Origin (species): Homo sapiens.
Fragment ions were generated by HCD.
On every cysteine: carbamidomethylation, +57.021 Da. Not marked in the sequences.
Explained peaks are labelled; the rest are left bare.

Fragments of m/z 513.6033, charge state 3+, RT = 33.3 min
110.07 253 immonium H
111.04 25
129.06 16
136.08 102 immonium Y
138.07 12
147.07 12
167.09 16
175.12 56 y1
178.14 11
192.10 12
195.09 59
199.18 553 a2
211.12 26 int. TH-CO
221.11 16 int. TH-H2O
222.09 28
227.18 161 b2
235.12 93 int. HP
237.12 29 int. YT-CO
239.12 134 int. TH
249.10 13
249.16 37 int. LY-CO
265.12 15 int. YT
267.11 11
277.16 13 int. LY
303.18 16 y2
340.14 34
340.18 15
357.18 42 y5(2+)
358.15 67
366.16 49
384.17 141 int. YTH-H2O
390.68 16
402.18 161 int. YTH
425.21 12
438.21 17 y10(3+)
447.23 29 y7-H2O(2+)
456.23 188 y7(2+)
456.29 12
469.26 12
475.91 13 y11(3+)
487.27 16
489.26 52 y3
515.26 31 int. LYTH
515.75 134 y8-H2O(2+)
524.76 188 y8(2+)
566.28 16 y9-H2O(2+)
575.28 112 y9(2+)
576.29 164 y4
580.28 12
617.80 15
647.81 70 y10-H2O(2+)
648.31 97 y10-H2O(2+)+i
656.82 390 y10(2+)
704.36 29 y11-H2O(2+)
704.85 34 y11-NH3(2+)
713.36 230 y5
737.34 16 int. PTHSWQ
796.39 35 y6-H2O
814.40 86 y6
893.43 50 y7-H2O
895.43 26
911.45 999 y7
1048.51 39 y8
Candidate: LLYTHPTHSWQR
Certainty: 0.99
Calculated monoisotopic mass: 1537.7790 Da | Species: Homo sapiens